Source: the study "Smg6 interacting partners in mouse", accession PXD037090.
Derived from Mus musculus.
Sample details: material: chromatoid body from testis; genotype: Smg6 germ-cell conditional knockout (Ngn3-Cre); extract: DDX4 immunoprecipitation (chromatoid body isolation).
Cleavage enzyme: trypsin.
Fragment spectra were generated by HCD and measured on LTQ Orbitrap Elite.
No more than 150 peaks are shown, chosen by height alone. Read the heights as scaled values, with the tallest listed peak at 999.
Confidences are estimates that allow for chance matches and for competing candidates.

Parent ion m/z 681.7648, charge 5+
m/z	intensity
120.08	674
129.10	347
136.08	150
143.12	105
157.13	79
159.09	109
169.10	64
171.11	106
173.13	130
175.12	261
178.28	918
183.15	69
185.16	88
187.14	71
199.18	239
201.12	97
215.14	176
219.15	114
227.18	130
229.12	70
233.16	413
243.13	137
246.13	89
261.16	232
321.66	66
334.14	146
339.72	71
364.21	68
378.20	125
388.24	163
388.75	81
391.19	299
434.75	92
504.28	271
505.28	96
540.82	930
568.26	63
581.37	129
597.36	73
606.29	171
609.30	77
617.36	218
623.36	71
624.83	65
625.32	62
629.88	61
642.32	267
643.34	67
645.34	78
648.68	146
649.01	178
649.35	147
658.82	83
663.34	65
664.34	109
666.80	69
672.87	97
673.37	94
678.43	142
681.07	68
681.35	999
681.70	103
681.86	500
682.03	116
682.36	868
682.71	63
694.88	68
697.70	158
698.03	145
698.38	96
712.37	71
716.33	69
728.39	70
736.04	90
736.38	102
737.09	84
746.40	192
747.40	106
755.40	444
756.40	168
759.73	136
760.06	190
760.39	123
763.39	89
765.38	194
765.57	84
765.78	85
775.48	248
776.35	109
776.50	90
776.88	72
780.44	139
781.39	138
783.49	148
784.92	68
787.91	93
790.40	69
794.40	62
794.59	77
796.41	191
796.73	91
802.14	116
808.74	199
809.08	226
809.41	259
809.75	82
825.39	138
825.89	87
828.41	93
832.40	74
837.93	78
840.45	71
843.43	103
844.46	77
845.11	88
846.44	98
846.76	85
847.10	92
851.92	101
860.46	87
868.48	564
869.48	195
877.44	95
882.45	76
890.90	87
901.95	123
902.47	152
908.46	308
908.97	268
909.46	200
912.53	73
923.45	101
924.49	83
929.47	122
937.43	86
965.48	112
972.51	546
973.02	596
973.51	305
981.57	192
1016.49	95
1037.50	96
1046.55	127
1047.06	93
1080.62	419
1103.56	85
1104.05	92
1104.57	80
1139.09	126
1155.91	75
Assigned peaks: y1 175.12, y5 581.37, y6 678.43, y6^2 339.72, y7 775.48, y7^2 388.24, y11^2 629.88, y16^2 972.51, y16^3 648.68, y17^3 697.70, y18^2 1103.56, y18^3 736.04, y19^2 1139.09, y19^3 759.73, y20^3 808.74, y21^3 846.44, b5 642.32, b5^2 321.66, b6 755.40, b6^2 378.20, b7 868.48, b7^2 434.75, b8 981.57, b21^3 877.44, internal FAD 334.14, immonium F 120.08, immonium Y 136.08, y7^2 isotope 388.75, y16^3 isotope 649.01, y16^3 2nd isotope 649.35, y17^3 isotope 698.03, y18^3 isotope 736.38, b6 isotope 756.40, y19^3 isotope 760.06, y19^3 2nd isotope 760.39, y16^2 isotope 973.02, y16^2 2nd isotope 973.51, y18^2 isotope 1104.05
Interpretation: LRDQELILFADFPC[Carbamidomethyl]QYHRLDVPPPLVPR (confidence 90%)
Formula: C157H242N42O41S
Mass error: +0.4 ppm
Cleavages seen: 13 of 27
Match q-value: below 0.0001
Protein's organism: Mus musculus
Precursor neutral mass: 3403.788 Da
Residues whose order the peaks leave open: L1-E5, P13-H17, R18-V21, P24-P27